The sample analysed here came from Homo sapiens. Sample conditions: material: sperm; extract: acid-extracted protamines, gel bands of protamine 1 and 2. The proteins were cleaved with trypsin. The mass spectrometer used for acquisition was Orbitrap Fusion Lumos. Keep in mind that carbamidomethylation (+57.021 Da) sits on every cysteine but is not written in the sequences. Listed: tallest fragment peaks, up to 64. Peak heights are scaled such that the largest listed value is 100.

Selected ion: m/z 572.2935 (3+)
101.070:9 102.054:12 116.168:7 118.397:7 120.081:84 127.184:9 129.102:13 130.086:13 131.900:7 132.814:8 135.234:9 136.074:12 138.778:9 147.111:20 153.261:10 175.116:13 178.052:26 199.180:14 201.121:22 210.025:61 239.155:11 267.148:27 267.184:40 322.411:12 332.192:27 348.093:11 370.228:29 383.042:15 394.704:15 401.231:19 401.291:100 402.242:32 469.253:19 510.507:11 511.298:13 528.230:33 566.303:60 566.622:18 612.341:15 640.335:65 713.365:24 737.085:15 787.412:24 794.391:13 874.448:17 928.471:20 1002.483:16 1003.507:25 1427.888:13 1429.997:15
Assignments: [(120.081, "Imm-F"), (640.335, "b6"), (566.303, "y5"), (332.192, "y3"), (713.365, "y6"), (787.412, "b7"), (147.111, "y1"), (928.471, "y8"), (469.253, "y4"), (566.622, "p-NH3+++"), (874.448, "b8"), (1002.483, "b9"), (612.341, "a6"), (129.102, "y1-H2O"), (511.298, "b5"), (130.086, "y1-NH3"), (102.054, "Imm-E"), (101.070, "Imm-Q")]
Peptide candidates:
- GRLPSEFSQFPHGQK (99%)
Modifications: none
Elemental formula: C77H115N23O22
Matched intensity: 42%
Bond coverage: 9 of 14
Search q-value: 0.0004
Protein match: Semenogelin-1 (SEMG1, P04279)
Residues: 30-44
Species: Homo sapiens
Observed mass: 1713.859 Da
Residues the ladder does not order: G1-S5, G13-Q14